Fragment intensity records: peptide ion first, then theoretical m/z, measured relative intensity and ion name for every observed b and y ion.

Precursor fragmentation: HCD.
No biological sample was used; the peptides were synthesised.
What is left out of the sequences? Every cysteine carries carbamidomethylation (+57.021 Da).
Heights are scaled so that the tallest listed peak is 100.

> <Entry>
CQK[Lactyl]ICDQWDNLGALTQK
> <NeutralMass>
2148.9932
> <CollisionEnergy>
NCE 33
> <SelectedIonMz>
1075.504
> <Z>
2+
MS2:
(147.113 54) y1
(275.171 36) y2
(376.219 68) y3
(489.303 57) y4
(560.340 22) y5
(617.362 100) y6
(730.446 34) y7
(844.489 52) y8
(959.516 43) y9
(1145.595 42) y10
(1273.654 15) y11
(1388.680 19) y12
END

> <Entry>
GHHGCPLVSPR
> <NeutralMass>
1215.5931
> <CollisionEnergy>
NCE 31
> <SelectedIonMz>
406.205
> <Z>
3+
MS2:
(175.119 40) y1
(180.106 6) y3 2+
(195.088 16) b2
(229.640 3) y4 2+
(272.172 9) y2
(275.103 16) b5 2+
(323.629 40) b6 2+
(334.708 16) y6 2+
(359.204 51) y3
(380.171 22) b7 2+
(389.168 21) b4
(429.706 2) b8 2+
(458.272 100) y4
(511.764 2) y9 2+
(549.199 29) b5
(571.356 20) y5
(580.293 1) y10 2+
(646.251 1) b6
(668.409 19) y6
(759.336 3) b7
END

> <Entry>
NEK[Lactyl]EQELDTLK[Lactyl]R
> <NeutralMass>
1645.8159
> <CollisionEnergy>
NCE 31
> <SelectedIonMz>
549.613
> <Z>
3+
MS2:
(175.119 77) y1
(244.093 15) b2
(244.663 3) y3 2+
(287.129 4) b4 2+
(295.187 15) y4 2+
(351.159 11) b5 2+
(375.235 55) y2
(415.680 5) b6 2+
(444.209 51) b3
(488.319 34) y3
(573.251 32) b4
(589.367 70) y4
(602.314 2) y9 2+
(701.310 13) b5
(702.372 6) y10 2+
(704.394 100) y5
(766.894 6) y11 2+
(817.478 36) y6
(830.353 34) b6
(946.520 5) y7
(1203.622 1) y9
END

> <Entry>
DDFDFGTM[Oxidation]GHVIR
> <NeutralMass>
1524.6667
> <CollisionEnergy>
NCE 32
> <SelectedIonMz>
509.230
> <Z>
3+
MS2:
(175.119 77) y1
(231.061 100) b2
(262.669 8) y4 2+
(288.203 30) y2
(291.180 2) y5 2+
(364.697 25) y6 2+
(378.130 21) b3
(387.271 39) y3
(415.221 47) y7 2+
(443.732 97) y8 2+
(493.157 12) b4
(517.266 88) y9 2+
(524.330 20) y4
(574.779 55) y10 2+
(581.352 80) y5
(648.314 15) y11 2+
(676.285 1) b12 2+
(728.387 39) y6
(829.435 16) y7
(886.456 32) y8
(1033.525 10) y9
(1148.552 1) y10
END

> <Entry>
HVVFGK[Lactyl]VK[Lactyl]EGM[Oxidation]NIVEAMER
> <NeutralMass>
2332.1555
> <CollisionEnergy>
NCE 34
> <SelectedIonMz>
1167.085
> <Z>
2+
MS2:
(175.119 38) y1
(237.135 100) b2
(304.162 7) y2
(336.203 52) b3
(435.202 7) y3
(483.271 12) b4
(506.239 24) y4
(540.293 9) b5
(613.332 3) b10 2+
(635.282 14) y5
(734.350 9) y6
(740.409 27) b6
(839.477 19) b7
(847.434 5) y7
(961.477 14) y8
(1039.594 10) b8
(1165.534 11) y10
(1168.636 7) b9
(1294.577 9) y11
(1486.736 4) b12
(1494.693 15) y12
(1593.761 8) y13
(1698.888 4) b14
(1850.899 4) y15
(1997.967 4) y16
END

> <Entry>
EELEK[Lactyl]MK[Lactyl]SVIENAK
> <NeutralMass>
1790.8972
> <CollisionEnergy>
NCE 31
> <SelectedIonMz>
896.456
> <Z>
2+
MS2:
(147.113 67) y1
(218.150 25) y2
(259.092 52) b2
(332.193 37) y3
(372.177 21) b3
(461.235 62) y4
(560.266 6) b8 2+
(574.320 55) y5
(646.350 14) y10 2+
(673.388 17) y6
(701.335 4) b5
(760.420 71) y7
(832.376 28) b6
(960.536 100) y8
(1032.492 6) b7
(1091.577 66) y9
(1119.524 1) b8
(1291.693 28) y10
(1420.735 11) y11
(1533.819 10) y12
END

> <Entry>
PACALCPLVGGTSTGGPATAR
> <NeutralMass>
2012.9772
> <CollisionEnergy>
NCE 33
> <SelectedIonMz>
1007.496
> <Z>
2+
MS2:
(169.097 6) b2
(175.119 14) y1
(329.128 30) b3
(400.165 34) b4
(513.249 21) b5
(629.337 3) y7
(673.280 13) b6
(730.384 4) y8
(975.485 6) y11
(1032.507 57) y12
(1131.575 18) y13
(1244.659 9) y14
(1341.712 100) y15
(1501.743 38) y16
(1614.827 12) y17
(1685.864 5) y18
END

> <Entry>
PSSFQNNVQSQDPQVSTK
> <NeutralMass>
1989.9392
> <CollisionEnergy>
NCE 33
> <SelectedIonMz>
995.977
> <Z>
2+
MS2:
(147.113 9) y1
(185.092 6) b2
(248.160 10) y2
(272.124 10) b3
(335.193 37) y3
(419.193 6) b4
(434.261 15) y4
(495.249 3) y9 2+
(547.251 14) b5
(562.320 3) y5
(659.372 100) y6
(661.294 7) b6
(774.399 12) y7
(775.337 7) b7
(874.405 11) b8
(902.458 4) y8
(989.490 22) y9
(1002.464 4) b9
(1089.496 2) b10
(1117.548 17) y10
(1216.617 10) y11
(1330.660 6) y12
(1332.582 13) b12
(1444.703 9) y13
(1572.761 2) y14
END

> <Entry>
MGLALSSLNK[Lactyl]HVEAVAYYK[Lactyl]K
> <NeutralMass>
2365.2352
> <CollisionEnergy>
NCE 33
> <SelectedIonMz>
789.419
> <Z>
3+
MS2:
(147.113 43) y1
(189.069 77) b2
(302.153 100) b3
(347.229 66) y2
(373.190 40) b4
(486.274 8) b5
(510.292 47) y3
(640.338 11) y10 2+
(740.396 25) y11 2+
(744.393 43) y5
(797.417 13) y12 2+
(843.461 12) y6
(853.959 14) y13 2+
(897.475 24) y14 2+
(914.498 18) y7
(940.991 64) y15 2+
(997.533 46) y16 2+
(1033.052 24) y17 2+
(1043.541 44) y8
(1118.105 12) y19 2+
(1142.609 27) y9
(1279.668 43) y10
(1479.784 13) y11
END

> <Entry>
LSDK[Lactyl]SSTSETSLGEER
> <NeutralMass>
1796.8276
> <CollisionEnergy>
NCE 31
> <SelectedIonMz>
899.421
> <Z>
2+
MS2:
(175.119 42) y1
(201.123 20) b2
(304.162 39) y2
(316.150 36) b3
(433.204 14) y3
(490.226 87) y4
(504.230 1) b9 2+
(504.236 1) y9 2+
(516.266 13) b4
(598.270 1) b11 2+
(598.276 1) y11 2+
(603.298 41) b5
(603.310 41) y5
(683.323 6) b13 2+
(690.330 26) b6
(690.342 26) y6
(791.378 54) b7
(791.389 54) y7
(842.879 1) y15 2+
(878.410 7) b8
(920.432 15) y8
(1007.453 60) b9
(1007.464 60) y9
(1108.500 55) b10
(1108.512 55) y10
(1195.532 80) b11
(1195.544 80) y11
(1282.576 100) y12
(1482.692 5) y13
(1623.723 2) b15
(1684.751 2) y15
END

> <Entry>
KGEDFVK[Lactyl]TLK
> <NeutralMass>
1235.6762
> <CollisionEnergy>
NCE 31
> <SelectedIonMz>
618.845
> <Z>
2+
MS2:
(147.113 95) y1
(186.124 18) b2
(260.197 34) y2
(315.166 9) b3
(361.245 37) y3
(404.252 1) y6 2+
(430.193 41) b4
(438.727 8) b7 2+
(489.251 6) b8 2+
(545.793 1) b9 2+
(561.361 27) y4
(577.262 8) b5
(660.429 25) y5
(676.330 24) b6
(807.497 30) y6
(876.446 11) b7
(922.524 18) y7
(977.494 25) b8
(1051.567 25) y8
(1090.578 19) b9
(1108.589 100) y9
END

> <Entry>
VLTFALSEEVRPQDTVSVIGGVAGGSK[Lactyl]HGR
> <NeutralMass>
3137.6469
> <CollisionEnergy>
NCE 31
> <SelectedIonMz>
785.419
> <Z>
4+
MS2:
(185.103 8) y3 2+
(213.160 100) b2
(232.140 11) y2
(285.161 11) y4 2+
(314.207 36) b3
(357.188 21) y6 2+
(369.199 15) y3
(385.699 12) y7 2+
(421.217 30) y8 2+
(470.752 8) y9 2+
(499.262 21) y10 2+
(527.773 23) y11 2+
(532.313 3) b5
(584.315 17) y12 2+
(656.347 2) y5
(677.365 11) y14 2+
(713.369 16) y6
(717.054 6) y21 3+
(726.900 7) y15 2+
(770.390 74) y7
(793.415 8) b14 2+
(803.082 14) y23 3+
(832.093 16) y24 3+
(841.427 65) y8
(861.472 1) b8
(869.788 4) y25 3+
(893.467 7) y26 3+
(893.473 7) b16 2+
(936.989 4) b17 2+
(940.496 16) y9
(942.490 13) y27 3+
(947.492 2) y19 2+
(986.523 1) b18 2+
(997.517 33) y10
(1054.539 60) y11
(1139.599 1) y22 2+
(1167.623 27) y12
(1213.650 1) b24 2+
(1245.684 1) b11
(1247.636 11) y24 2+
(1266.691 5) y13
(1304.178 4) y25 2+
(1339.696 10) y26 2+
(1353.723 9) y14
(1385.735 1) b27 2+
END

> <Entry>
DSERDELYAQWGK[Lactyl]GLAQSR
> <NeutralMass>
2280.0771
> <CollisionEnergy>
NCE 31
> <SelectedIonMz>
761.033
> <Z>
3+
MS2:
(175.119 39) y1
(203.066 7) b2
(231.127 3) y4 2+
(262.151 23) y2
(332.109 9) b3
(390.210 21) y3
(416.238 13) y7 2+
(444.749 2) y8 2+
(461.247 57) y4
(488.210 2) b4
(504.717 6) b8 2+
(537.788 10) y9 2+
(540.236 8) b9 2+
(574.331 25) y5
(603.237 8) b5
(631.352 100) y6
(697.305 5) b11 2+
(725.815 1) b12 2+
(732.279 16) b6
(775.410 2) y13 2+
(831.468 25) y7
(845.364 47) b7
(888.490 77) y8
(975.495 6) y16 2+
(1008.427 41) b8
(1010.474 6) b17 2+
(1074.569 34) y9
(1079.464 28) b9
(1083.532 1) y18 2+
(1202.628 9) y10
(1207.523 49) b10
(1273.665 1) y11
(1393.602 6) b11
(1450.623 6) b12
END